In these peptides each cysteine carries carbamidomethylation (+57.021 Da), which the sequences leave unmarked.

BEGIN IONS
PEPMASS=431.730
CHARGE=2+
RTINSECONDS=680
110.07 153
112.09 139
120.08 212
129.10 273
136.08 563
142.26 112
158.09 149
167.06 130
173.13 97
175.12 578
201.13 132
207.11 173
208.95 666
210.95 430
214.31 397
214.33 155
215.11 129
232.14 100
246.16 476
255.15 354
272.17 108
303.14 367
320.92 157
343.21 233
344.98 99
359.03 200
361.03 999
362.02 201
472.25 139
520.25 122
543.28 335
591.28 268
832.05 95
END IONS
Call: YRAEAPR
Chance of being right: 0.99
Lower-ranked matches: none close
Modified residues: none | Elemental formula: C37H59N13O11 | Monoisotopic mass: 861.4457 Da | Explained intensity: 38% | Bonds covered: 5 of 6 | Protein match: Trehalose 2-sulfotransferase (stf0, O53699) | Protein positions: 256-262 | Precursor neutral mass: 861.445 Da | Order not shown by the fragments: Y1-R2
Explained peaks: 175.12 -> y1, 136.08 -> imm(Y), 303.14 -> b2-17, 255.15 -> y2-17, 543.28 -> y5, 591.28 -> b5, 343.21 -> y3, 158.09 -> y1-17, 472.25 -> y4, 112.09 -> imm(R-17), 520.25 -> b4, 272.17 -> y2

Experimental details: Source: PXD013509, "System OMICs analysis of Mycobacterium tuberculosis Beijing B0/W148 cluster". The sample comes from Mycobacterium tuberculosis. Sample details: material: cells; medium: Middlebrook 7H9 with OADC; extract: whole-cell lysate, in-gel trypsin digest. The sample was digested using trypsin. The instrument was Q Exactive.